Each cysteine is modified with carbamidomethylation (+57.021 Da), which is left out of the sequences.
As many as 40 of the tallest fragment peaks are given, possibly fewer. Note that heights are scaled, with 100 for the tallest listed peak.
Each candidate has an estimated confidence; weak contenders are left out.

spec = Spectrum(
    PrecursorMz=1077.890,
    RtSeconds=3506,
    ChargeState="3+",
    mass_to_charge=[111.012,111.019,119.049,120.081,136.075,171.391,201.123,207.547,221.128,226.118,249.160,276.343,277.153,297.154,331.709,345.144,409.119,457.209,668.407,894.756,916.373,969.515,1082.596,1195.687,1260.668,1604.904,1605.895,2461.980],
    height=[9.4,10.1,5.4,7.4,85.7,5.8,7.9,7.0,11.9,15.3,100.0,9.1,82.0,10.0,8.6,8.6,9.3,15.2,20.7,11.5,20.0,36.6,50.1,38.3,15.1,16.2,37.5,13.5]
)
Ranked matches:
  YLVTFSPLMDTQDDPQAIIIWDILTGHK selected as M+1, probability 90%
Modified residues: none
Chemical formula: C149H228N34O44S
Theoretical neutral mass: 3229.6369 Da
Matched intensity: 78%
Protein's organism: Homo sapiens
Residues the ladder does not order: Y1-L2, V3-D14, P15-I18, W21-D22, I23-K28
Peaks accounted for:
668.407,y6
969.515,y8
1082.596,y9
1195.687,y10
1604.904,y14
277.153,b2
249.160,a2
201.123,int VT
226.118,int PQ
297.154,int PQA
457.209,int PLMD
120.081,imm F
136.075,imm Y
1605.895,y14 isotope

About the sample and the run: Material from Homo sapiens was analysed. Cleavage enzyme: trypsin. Tandem mass spectra were obtained by HCD.